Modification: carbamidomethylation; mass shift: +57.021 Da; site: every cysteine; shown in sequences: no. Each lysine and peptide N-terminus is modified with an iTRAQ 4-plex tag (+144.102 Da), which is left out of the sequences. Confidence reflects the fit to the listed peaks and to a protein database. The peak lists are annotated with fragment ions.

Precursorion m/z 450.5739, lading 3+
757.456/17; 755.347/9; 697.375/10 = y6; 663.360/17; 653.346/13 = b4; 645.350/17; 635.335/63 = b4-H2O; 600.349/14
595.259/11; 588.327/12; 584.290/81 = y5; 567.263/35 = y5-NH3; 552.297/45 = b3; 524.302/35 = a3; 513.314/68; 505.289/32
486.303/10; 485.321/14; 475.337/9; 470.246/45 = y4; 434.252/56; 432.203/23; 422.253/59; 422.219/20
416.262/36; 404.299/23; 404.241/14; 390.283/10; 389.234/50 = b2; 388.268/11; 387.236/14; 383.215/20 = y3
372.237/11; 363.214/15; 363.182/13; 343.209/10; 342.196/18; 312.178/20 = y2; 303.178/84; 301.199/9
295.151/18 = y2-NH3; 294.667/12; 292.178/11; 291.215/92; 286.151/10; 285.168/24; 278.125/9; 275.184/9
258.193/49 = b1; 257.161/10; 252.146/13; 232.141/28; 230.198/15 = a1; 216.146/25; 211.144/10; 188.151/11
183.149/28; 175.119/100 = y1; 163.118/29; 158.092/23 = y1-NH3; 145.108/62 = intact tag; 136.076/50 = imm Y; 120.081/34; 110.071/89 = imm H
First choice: LMYTINSAHR [very strong, 99%]
Modifications: only the fixed ones
Calculated monoisotopic mass: 1348.7043 Da
Backbone bonds with an ion: 9 of 9
Measured neutral mass: 1348.700 Da

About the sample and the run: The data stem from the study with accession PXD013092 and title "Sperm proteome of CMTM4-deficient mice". The origin of the sample is Mus musculus. Protease: trypsin. Source instrument: Q Exactive.